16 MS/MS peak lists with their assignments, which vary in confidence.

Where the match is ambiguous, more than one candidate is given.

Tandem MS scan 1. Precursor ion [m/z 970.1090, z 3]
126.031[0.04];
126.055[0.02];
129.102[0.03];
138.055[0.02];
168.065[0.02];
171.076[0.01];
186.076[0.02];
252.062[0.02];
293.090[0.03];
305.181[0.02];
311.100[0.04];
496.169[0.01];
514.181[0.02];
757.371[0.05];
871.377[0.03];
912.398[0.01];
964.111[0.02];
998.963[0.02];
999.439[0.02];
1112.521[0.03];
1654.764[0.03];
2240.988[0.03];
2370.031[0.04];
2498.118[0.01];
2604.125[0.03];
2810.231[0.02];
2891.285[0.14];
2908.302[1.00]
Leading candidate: EGLE(-18.01)KEEDLNDNDANKLQSSNYDGTK
ID confidence: very low, 15%
Alternative assignments: E(-18.01)GLEKEEDLNDNDANKLQSSNYDGTK - very low, 15%; EGLEKE(-18.01)EDLNDNDANKLQSSNYDGTK - very low, 5%
The fragments leave the site open.
Fragment assignments for the leading candidate:
m/z 305.181: y3
m/z 871.377: y8
m/z 999.439: y9
m/z 1112.521: y10
m/z 1654.764: y15
m/z 998.963: y18²⁺
m/z 2240.988: y20
m/z 2370.031: y21
m/z 2498.118: y22
m/z 912.398: b8
m/z 2604.125: b23
m/z 129.102: y1-H2O
m/z 964.111: precursor-H2O³⁺
m/z 2908.302: precursor

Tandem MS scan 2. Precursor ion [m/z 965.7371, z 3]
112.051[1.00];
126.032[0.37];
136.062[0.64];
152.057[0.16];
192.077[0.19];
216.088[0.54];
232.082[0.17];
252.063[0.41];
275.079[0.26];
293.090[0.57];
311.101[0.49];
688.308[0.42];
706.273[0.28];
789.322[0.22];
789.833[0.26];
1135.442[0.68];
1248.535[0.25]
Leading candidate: SVDEM(+15.99)AGKTGSGDEHELPVS(+79.97)IES(+79.97)TSR isolated at M+1
ID confidence: very low, 20%
Alternative assignments: SVDEM(+15.99)AGKTGSGDEHELPVS(+79.97)IESTS(+79.97)R isolated at M+1 - very low, 15%; SVDEM(+15.99)AGKTGSGDEHELPVSIES(+79.97)TS(+79.97)R isolated at M+1 - very low, 10%; SVDEM(+15.99)AGKTGSGDEHELPVS(+79.97)IEST(+79.97)SR isolated at M+1 - very low, 5%
The fragments leave the site open.
Fragment assignments for the leading candidate:
m/z 1135.442: y9
m/z 1248.535: y10
m/z 706.273: b7

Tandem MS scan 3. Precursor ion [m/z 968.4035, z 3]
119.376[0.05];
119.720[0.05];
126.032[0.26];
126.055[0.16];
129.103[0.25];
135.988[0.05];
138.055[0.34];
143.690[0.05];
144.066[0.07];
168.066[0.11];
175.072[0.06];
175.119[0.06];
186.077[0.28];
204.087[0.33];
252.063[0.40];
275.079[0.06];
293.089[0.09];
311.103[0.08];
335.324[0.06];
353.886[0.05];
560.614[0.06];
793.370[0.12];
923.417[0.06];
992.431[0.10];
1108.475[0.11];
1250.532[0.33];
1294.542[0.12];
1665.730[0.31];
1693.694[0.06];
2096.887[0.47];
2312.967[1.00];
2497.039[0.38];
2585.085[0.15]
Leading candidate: DSNSGQSENTTDRQSGEGEETEGTTER isolated at M+2
ID confidence: fairly high, 90%
Residues whose order the peaks leave open: D1-N3, S4-Q6, S7-E8, N9-D12, R13-S15, G16-E17, G18-E20, T21-E26
Fragment assignments:
m/z 175.119: y1
m/z 793.370: y7
m/z 1108.475: y10
m/z 1294.542: y12
m/z 1665.730: y15
m/z 2096.887: y19
m/z 2312.967: y21
m/z 2585.085: y24
m/z 175.072: a2

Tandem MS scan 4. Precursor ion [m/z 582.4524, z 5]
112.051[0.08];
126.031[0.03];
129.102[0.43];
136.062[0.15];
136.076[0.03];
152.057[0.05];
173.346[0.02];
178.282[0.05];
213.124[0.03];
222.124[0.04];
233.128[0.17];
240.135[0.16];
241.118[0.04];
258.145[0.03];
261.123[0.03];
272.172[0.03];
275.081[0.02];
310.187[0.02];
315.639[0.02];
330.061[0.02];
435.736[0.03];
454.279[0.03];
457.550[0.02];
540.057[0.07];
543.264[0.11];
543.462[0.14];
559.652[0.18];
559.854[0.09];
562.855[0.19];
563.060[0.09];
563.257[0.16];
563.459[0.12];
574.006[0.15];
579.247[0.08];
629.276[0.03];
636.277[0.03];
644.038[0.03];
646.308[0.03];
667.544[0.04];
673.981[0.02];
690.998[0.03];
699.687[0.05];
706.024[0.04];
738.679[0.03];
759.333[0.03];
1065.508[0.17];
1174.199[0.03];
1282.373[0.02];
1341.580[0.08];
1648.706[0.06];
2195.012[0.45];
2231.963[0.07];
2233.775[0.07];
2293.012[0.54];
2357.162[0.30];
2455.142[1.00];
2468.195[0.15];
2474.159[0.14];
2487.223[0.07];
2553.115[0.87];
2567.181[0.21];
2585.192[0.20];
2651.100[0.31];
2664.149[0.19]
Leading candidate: KPEDWDDEIDGEWEAPMIDNPDYK isolated at M+1
ID confidence: low, 50%
Alternative assignments: EPKQEDIAADEAMTEDDFRSDGHSSK - very low, 15%
The evidence is split between these peptides.
Fragment assignments for the leading candidate:
m/z 310.187: y2
m/z 636.277: y5
m/z 2553.115: y21
m/z 1341.580: y22²⁺
m/z 129.102: y1-H2O
m/z 2664.149: y22-H2O
m/z 136.076: Imm-Y

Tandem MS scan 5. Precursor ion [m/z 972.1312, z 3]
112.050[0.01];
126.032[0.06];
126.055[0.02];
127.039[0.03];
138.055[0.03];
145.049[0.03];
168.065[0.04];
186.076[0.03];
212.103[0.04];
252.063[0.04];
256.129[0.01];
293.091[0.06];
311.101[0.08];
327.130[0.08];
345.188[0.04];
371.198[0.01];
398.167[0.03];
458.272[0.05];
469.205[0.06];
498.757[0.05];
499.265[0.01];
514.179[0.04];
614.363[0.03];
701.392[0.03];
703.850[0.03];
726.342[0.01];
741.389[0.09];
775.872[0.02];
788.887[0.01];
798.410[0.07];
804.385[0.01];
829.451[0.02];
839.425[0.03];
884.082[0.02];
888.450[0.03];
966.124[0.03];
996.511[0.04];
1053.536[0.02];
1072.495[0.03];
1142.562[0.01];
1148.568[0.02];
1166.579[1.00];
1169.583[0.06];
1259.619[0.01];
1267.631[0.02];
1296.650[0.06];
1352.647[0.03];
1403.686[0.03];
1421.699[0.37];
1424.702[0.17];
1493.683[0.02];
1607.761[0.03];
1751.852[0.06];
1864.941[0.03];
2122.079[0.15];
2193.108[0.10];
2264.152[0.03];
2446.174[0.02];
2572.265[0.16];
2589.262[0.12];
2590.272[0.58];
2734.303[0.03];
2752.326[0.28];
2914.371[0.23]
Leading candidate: ANDDPHGVFKLKSGAQS(+79.97)LEVDVALS(+79.97)R isolated at M+1
ID confidence: very low, 25%
Alternative assignments: YSDDNKISLFHKSLM(+15.99)EWLVSDENK - very low, 15%; ANDDPHGVFKLKS(+79.97)GAQSLEVDVALS(+79.97)R isolated at M+1 - very low, 10%
Fragment assignments for the leading candidate:
m/z 839.425: y7
m/z 2264.152: y20
m/z 1421.699: y25²⁺
m/z 2572.265: b24
m/z 703.850: y13-H3PO4²⁺
m/z 1493.683: y14-H3PO4
m/z 966.124: precursor-NH3³⁺

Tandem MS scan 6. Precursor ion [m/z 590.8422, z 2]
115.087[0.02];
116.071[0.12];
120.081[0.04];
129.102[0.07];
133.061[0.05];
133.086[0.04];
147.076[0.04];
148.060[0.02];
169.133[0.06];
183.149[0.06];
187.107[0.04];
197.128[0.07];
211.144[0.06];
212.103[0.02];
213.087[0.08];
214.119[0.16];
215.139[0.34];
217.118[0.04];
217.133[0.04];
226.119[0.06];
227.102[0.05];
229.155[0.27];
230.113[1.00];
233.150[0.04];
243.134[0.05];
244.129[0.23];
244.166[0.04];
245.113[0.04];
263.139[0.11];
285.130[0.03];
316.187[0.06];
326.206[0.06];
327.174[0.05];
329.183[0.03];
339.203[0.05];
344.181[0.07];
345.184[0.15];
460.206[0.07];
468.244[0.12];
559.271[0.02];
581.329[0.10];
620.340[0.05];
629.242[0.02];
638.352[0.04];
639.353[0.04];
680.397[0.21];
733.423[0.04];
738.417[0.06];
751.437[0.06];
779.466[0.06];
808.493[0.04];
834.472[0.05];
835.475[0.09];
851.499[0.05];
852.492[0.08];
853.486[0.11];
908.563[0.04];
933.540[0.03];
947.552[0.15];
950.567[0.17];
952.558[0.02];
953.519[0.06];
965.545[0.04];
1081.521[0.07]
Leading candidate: TQLTKTVFNK isolated at M+1
ID confidence: low, 60%
Fragment assignments:
m/z 950.567: y8
m/z 230.113: b2
m/z 129.102: y1-H2O
m/z 244.129: y2-NH3
m/z 933.540: y8-NH3
m/z 212.103: b2-H2O
m/z 213.087: b2-NH3
m/z 581.329: precursor-H2O²⁺
m/z 120.081: Imm-F

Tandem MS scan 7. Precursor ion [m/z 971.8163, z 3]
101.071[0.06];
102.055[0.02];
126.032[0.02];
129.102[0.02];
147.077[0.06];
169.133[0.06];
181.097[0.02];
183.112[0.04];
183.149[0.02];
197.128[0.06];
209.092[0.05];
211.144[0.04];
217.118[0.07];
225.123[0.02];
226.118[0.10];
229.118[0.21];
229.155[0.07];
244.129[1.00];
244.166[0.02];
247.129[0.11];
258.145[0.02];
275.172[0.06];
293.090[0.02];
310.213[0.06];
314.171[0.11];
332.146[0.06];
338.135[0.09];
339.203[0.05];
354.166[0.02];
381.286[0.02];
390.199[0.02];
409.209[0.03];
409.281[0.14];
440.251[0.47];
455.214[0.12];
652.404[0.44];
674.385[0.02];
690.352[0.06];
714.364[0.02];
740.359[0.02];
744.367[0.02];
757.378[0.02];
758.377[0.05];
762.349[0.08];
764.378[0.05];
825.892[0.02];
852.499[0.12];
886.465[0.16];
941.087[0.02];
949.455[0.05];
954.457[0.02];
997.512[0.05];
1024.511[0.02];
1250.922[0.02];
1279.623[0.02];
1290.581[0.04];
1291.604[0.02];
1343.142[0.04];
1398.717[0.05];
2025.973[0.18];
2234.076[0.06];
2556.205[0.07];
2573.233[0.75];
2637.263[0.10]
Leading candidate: LPQPNQGEVQGLHENQQQPTNLADQK isolated at M+2
ID confidence: fairly high, 90%
Residues whose order the peaks leave open: L1-P2, P4-Q6, G7-E8, V9-L12, N15-Q17, P19-A23, Q25-K26
Fragment assignments:
m/z 275.172: y2
m/z 390.199: y3
m/z 886.465: y8
m/z 825.892: y14²⁺
m/z 1024.511: y18²⁺
m/z 2234.076: y20
m/z 2573.233: y23
m/z 211.144: b2
m/z 339.203: b3
m/z 1398.717: b13
m/z 764.378: b14²⁺
m/z 949.455: b17²⁺
m/z 2025.973: b18
m/z 2637.263: b24
m/z 129.102: y1-H2O
m/z 258.145: y2-NH3
m/z 2556.205: y23-NH3
m/z 183.149: a2
m/z 101.071: Imm-Q
m/z 102.055: Imm-E

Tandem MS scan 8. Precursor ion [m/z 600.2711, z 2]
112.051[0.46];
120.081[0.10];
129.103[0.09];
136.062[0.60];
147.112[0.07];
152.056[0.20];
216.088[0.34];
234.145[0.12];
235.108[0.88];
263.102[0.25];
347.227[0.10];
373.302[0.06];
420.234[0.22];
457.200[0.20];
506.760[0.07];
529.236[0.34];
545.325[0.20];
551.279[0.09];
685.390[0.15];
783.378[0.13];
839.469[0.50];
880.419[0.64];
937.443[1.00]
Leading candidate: DFGPAS(+79.97)PTLSK
ID confidence: high, 99%
Residues whose order the peaks leave open: D1-F2, A5-S6, P7-T8
Fragment assignments:
m/z 147.112: y1
m/z 234.145: y2
m/z 347.227: y3
m/z 545.325: y5
m/z 783.378: y7
m/z 880.419: y8
m/z 937.443: y9
m/z 263.102: b2
m/z 129.103: y1-H2O
m/z 685.390: y7-H3PO4
m/z 839.469: y9-H3PO4
m/z 420.234: y9-H3PO4²⁺
m/z 235.108: a2
m/z 551.279: precursor-H3PO4²⁺
m/z 120.081: Imm-F

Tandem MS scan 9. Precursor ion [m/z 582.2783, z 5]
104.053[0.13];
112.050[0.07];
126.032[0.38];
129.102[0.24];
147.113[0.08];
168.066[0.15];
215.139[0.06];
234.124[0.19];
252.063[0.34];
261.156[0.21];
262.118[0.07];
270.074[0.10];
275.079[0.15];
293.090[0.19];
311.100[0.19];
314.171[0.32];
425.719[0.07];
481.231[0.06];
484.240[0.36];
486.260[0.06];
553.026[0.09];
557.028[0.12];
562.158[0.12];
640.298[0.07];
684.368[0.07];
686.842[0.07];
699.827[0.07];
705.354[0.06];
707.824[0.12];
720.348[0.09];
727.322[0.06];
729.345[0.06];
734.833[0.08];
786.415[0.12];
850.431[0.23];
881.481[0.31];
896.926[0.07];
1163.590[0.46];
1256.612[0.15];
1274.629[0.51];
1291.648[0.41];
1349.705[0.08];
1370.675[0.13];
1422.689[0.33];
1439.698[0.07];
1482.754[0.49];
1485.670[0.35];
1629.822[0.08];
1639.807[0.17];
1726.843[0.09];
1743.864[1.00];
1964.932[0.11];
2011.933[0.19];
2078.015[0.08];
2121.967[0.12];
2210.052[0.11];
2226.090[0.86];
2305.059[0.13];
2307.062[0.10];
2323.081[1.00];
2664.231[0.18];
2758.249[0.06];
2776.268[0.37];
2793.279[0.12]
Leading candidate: NY(+79.97)WTNFQKNFDQETKPAPTTPAAR isolated at M+2
ID confidence: low, 55%
Fragment assignments:
m/z 881.481: y9
m/z 684.368: y13²⁺
m/z 1482.754: y14
m/z 1629.822: y15
m/z 1743.864: y16
m/z 1274.629: y22²⁺
m/z 1349.705: y13-H2O
m/z 1726.843: y16-NH3

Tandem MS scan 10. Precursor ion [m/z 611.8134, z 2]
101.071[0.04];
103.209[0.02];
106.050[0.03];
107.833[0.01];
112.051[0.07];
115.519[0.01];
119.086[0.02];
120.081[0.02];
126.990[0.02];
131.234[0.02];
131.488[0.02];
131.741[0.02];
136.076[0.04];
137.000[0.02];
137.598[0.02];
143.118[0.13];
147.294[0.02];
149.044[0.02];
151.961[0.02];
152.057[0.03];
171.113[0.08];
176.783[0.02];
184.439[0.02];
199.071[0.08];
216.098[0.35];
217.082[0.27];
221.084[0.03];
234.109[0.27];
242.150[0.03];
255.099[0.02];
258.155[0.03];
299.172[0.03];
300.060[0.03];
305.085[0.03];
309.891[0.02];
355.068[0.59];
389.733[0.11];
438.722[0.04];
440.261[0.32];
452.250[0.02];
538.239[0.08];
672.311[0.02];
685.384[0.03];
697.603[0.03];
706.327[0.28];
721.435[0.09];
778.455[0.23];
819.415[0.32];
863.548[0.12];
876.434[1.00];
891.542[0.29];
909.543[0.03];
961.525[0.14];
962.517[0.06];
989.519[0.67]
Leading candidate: RTS(+79.97)LPALGIQS
ID confidence: fairly high, 95%
Alternative assignments: RT(+79.97)SLPALGIQS - very low, 5%
The fragments leave the site open.
Residues whose order the peaks leave open: R1-T2, S3-L4, P5-A6
Fragment assignments for the leading candidate:
m/z 106.050: y1
m/z 234.109: y2
m/z 685.384: y7
m/z 258.155: b2
m/z 538.239: b4
m/z 706.327: b6
m/z 819.415: b7
m/z 876.434: b8
m/z 438.722: b8²⁺
m/z 989.519: b9
m/z 216.098: y2-H2O
m/z 217.082: y2-NH3
m/z 440.261: b4-H3PO4
m/z 721.435: b7-H3PO4
m/z 778.455: b8-H3PO4
m/z 389.733: b8-H3PO4²⁺
m/z 891.542: b9-H3PO4
m/z 961.525: a9
m/z 143.118: internal LG-CO
m/z 171.113: internal LG
m/z 242.150: internal IQ
m/z 299.172: internal GIQ
m/z 101.071: Imm-Q
m/z 962.517: a9 isotope

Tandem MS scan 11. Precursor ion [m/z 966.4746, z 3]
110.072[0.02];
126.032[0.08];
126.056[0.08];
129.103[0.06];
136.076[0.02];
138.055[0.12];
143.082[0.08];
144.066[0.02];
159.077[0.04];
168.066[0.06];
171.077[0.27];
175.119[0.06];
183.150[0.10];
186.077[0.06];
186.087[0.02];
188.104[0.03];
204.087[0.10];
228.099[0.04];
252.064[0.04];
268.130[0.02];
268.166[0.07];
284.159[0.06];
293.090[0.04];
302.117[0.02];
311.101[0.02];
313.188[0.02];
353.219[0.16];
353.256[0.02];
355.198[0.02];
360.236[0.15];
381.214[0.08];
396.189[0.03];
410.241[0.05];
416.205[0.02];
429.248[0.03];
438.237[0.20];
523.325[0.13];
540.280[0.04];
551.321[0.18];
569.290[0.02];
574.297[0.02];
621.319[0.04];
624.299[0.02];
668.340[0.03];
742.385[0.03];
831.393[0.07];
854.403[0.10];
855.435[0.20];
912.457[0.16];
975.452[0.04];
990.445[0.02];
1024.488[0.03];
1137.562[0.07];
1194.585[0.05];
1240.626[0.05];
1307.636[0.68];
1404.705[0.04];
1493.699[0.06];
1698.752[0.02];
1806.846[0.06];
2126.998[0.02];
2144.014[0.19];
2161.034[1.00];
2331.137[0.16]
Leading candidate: GEP(+15.99)GPIGIP(+15.99)GLAGQQGEP(+15.99)GPQGP(+15.99)P(+15.99)GPDGKR
ID confidence: very low, 35%
Fragment assignments:
m/z 175.119: y1
m/z 360.236: y3
m/z 742.385: y7
m/z 855.435: y8
m/z 912.457: y9
m/z 1137.562: y11
m/z 569.290: y11²⁺
m/z 1194.585: y12
m/z 1307.636: y13
m/z 1493.699: y15
m/z 1806.846: y18
m/z 1024.488: y21²⁺
m/z 2161.034: y22
m/z 2331.137: y24
m/z 624.299: b7
m/z 1404.705: b15
m/z 2144.014: y22-NH3
m/z 159.077: a2
m/z 143.082: internal P(+15.99)G-CO
m/z 171.077: internal P(+15.99)G
m/z 186.087: internal GQ
m/z 268.130: internal P(+15.99)GP
m/z 268.166: internal GPI
m/z 284.159: internal GIP(+15.99)
m/z 355.198: internal P(+15.99)GLA
m/z 381.214: internal P(+15.99)GPI
m/z 396.189: internal P(+15.99)GPQ
m/z 438.237: internal P(+15.99)GPIG
m/z 540.280: internal P(+15.99)GLAGQ
m/z 551.321: internal P(+15.99)GPIGI

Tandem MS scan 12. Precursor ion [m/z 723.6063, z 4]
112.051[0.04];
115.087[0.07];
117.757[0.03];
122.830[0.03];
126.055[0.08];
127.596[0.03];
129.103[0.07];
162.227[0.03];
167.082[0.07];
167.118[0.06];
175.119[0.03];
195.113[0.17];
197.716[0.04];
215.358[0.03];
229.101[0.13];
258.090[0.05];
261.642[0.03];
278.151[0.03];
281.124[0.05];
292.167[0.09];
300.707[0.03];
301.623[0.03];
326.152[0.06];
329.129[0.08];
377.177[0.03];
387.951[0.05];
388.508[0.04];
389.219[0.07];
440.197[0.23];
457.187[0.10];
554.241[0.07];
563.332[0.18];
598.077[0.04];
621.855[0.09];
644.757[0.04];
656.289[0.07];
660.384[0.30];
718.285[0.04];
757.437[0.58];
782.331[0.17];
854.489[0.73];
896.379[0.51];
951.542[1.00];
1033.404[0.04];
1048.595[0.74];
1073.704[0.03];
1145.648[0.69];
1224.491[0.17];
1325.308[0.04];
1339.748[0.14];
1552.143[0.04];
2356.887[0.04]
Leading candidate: PPPPTDAMIGGGMP(+15.99)GIPPSGPPPPLSMPGR
ID confidence: very low, 30%
Alternative assignments: PPPPTDAM(+15.99)IGGGMPGIPPSGPPPPLSMPGR - very low, 15%
The fragments leave the site open.
Fragment assignments for the leading candidate:
m/z 175.119: y1
m/z 195.113: b2
m/z 292.167: b3
m/z 389.219: b4
m/z 167.118: a2

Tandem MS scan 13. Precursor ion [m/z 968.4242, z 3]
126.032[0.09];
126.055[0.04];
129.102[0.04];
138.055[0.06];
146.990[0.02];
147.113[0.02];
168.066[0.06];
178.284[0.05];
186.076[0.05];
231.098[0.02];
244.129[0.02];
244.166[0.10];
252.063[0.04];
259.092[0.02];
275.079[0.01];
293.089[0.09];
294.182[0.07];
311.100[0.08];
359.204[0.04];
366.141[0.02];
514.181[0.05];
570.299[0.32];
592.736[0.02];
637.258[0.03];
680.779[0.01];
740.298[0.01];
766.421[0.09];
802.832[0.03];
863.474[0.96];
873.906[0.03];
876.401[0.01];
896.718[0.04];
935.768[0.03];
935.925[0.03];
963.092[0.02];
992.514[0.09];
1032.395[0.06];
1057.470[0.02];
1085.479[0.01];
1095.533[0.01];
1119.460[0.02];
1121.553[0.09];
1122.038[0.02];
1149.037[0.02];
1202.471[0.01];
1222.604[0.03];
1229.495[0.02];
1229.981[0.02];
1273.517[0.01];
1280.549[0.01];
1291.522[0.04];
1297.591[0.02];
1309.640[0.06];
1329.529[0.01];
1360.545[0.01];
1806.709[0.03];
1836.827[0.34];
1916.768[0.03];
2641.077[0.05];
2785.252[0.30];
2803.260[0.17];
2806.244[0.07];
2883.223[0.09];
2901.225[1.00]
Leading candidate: VDWTENRSS(+79.97)PSHQSDSQYSADSLPK isolated at M+2
ID confidence: medium, 65%
Alternative assignments: VDWTENRS(+79.97)SPSHQSDSQYSADSLPK isolated at M+2 - very low, 15%; VDWT(+79.97)ENRSSPSHQSDSQYSADSLPK isolated at M+2 - very low, 5%
The fragments leave the site open.
Fragment assignments for the leading candidate:
m/z 147.113: y1
m/z 244.166: y2
m/z 1095.533: y10
m/z 1297.591: y12
m/z 873.906: y16²⁺
m/z 802.832: b13²⁺
m/z 1806.709: b15
m/z 1229.495: b21²⁺
m/z 1329.529: b23²⁺
m/z 129.102: y1-H2O
m/z 1280.549: y12-NH3
m/z 1057.470: b9-H3PO4
m/z 2641.077: b23-NH3
m/z 2901.225: precursor
m/z 1229.981: b21²⁺ isotope

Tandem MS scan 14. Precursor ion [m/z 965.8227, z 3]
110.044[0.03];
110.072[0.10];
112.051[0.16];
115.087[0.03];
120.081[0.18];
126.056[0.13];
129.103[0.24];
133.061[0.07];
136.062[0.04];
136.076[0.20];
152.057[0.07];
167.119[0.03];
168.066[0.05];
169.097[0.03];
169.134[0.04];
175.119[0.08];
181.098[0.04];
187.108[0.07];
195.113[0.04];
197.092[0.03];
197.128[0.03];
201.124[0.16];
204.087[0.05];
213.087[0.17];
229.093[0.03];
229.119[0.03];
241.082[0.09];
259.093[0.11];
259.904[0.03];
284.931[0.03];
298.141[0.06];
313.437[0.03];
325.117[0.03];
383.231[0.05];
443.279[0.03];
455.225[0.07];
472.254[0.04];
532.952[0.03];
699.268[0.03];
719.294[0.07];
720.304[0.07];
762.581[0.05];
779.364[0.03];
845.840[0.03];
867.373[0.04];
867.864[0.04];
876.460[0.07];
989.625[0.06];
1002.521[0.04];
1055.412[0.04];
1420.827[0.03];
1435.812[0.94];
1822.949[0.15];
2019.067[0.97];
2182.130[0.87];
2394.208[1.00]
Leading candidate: ASNGGLPDYPVAGGSDYPGEVLYVARIR isolated at M+2
ID confidence: low, 50%
Fragment assignments:
m/z 175.119: y1
m/z 989.625: y8
m/z 1435.812: y12
m/z 876.460: y16²⁺
m/z 1822.949: y17
m/z 2019.067: y19
m/z 2182.130: y20
m/z 2394.208: y22
m/z 169.134: internal PV-CO
m/z 197.128: internal PV
m/z 201.124: internal EV-CO
m/z 213.087: internal PD
m/z 229.093: internal NGG
m/z 229.119: internal EV
m/z 136.076: Imm-Y

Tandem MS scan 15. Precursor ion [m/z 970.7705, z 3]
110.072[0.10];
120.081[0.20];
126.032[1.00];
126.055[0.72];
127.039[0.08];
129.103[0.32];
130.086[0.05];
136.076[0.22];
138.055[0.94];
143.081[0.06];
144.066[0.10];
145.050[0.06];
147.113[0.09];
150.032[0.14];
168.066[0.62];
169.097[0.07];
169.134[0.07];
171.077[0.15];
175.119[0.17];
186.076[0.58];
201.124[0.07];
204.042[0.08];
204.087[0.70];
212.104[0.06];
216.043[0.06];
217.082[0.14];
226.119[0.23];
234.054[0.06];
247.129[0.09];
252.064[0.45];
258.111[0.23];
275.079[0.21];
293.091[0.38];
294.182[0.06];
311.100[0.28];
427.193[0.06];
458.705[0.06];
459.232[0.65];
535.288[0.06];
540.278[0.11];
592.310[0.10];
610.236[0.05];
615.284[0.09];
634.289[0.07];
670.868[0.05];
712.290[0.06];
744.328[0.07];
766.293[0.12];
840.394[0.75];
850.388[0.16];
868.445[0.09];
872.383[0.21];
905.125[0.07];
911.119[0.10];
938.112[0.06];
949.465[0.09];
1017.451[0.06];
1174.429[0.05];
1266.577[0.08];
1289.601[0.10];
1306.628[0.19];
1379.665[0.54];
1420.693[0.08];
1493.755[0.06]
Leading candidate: S(+79.97)RSAQSS(+79.97)PVNPAFINDKVEEGPSGFK isolated at M+2
ID confidence: low, 55%
Alternative assignments: S(+79.97)RSAQS(+79.97)SPVNPAFINDKVEEGPSGFK isolated at M+2 - very low, 20%; SRS(+79.97)AQSS(+79.97)PVNPAFINDKVEEGPSGFK isolated at M+2 - very low, 10%
The fragments leave the site open.
Fragment assignments for the leading candidate:
m/z 147.113: y1
m/z 294.182: y2
m/z 535.288: y5
m/z 592.310: y6
m/z 850.388: y8
m/z 949.465: y9
m/z 1306.628: y12
m/z 610.236: b5
m/z 1174.429: b10
m/z 129.103: y1-H2O
m/z 130.086: y1-NH3
m/z 1289.601: y12-NH3
m/z 766.293: b7-H3PO4
m/z 120.081: Imm-F

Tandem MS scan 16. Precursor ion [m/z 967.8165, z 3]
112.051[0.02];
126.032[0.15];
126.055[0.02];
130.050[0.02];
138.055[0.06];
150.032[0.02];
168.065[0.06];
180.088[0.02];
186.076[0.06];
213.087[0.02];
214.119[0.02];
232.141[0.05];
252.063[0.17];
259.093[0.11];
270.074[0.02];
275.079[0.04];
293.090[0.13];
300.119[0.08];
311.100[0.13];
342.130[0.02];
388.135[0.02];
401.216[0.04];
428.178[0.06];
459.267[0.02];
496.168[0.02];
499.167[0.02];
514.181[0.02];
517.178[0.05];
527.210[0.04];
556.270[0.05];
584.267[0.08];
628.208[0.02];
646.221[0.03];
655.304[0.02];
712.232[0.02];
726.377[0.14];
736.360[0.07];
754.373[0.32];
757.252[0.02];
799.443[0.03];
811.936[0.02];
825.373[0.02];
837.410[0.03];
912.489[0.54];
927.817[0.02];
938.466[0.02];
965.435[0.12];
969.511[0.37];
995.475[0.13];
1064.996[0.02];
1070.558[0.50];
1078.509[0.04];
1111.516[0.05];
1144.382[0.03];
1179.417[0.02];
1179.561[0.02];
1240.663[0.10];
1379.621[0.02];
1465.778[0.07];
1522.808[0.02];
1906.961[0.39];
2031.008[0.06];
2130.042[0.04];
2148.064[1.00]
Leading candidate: GLP(+15.99)GEQGVP(+15.99)GAP(+15.99)GDVGPQGITGP(+15.99)P(+15.99)GAVGAVGR
ID confidence: very low, 35%
Fragment assignments:
m/z 232.141: y2
m/z 459.267: y5
m/z 799.443: y9
m/z 912.489: y10
m/z 969.511: y11
m/z 1070.558: y12
m/z 1240.663: y14
m/z 1465.778: y16
m/z 1522.808: y17
m/z 1906.961: y21
m/z 2148.064: y24
m/z 655.304: b7
m/z 754.373: b8
m/z 995.475: b11
m/z 2130.042: y24-H2O
m/z 736.360: b8-H2O
m/z 726.377: a8
m/z 300.119: internal P(+15.99)GE
m/z 428.178: internal P(+15.99)GEQ
m/z 527.210: internal P(+15.99)GAP(+15.99)GD
m/z 584.267: internal P(+15.99)GEQGV

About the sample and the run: Biological source: Exaiptasia diaphana. Digestion: trypsin. These are deconvoluted peaks, so an ion of higher charge, the precursor included, can appear at its 1+ m/z.